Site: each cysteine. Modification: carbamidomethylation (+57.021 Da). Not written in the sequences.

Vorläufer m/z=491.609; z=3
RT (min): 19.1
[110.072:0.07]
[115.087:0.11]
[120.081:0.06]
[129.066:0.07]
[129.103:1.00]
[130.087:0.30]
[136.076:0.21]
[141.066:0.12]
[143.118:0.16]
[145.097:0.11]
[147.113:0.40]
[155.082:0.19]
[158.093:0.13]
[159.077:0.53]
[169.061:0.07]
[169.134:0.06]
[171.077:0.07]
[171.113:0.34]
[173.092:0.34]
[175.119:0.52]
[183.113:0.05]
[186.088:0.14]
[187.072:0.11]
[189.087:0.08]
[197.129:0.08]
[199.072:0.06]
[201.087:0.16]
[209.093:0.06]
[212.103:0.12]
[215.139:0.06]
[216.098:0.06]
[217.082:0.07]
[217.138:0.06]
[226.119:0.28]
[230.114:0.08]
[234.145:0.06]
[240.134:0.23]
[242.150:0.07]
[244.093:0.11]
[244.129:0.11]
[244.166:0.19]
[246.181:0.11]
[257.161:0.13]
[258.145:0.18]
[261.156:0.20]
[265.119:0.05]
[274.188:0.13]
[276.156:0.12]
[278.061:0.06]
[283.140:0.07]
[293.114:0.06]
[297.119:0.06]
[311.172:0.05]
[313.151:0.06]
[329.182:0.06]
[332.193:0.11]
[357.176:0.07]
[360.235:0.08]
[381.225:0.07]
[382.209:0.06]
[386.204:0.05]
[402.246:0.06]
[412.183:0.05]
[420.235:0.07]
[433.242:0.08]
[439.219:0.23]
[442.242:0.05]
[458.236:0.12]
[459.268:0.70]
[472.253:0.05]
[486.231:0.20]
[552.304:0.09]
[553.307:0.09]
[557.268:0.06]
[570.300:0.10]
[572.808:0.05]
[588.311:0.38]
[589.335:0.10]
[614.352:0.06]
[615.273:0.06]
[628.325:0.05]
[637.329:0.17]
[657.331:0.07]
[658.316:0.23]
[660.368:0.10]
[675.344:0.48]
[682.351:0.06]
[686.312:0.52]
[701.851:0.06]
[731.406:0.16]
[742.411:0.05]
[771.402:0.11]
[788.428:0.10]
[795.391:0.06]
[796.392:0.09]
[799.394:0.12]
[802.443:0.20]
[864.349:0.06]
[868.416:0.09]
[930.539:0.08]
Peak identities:
mz,ion
129.10,y1-H2O
147.11,y1
171.11,b2
130.09,y1-NH3
802.44,y9
261.16,y2
143.12,a2
731.41,y8
244.13,y2-NH3
332.19,y3
589.34,y6
660.37,y7
433.24,y4
930.54,y10
242.15,b3
742.41,b8
472.25,y5-H2O
Putative peptide: LGATAEKAAAVGTANK, 0.99
Mods: none
Elemental formula: C62H109N19O22
Theoretical neutral mass: 1471.7995 Da
Share of listed intensity explained: 25%
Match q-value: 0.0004
Protein: Vinculin (Vcl, Q64727)
Protein positions: 640-655
Organism: Mus musculus
Order not fixed by the main ion series: L1-G2, T4-E6, V11-G12
Probable second peptide in the scan: AEERAELSEGQVR/3 at m/z 491.92, with y1 175.12, b2 201.09, y2 274.19, y3 402.25, y4 459.27, b4 486.23, b5 557.27, y5 588.31, y6 675.34, b6 686.31, y7 788.43, b7 799.39

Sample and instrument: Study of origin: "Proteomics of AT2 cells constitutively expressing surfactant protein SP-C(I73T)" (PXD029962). The sample was taken from Mus musculus. The protease here was trypsin. The instrument was Q Exactive HF, and the fragmentation method was HCD.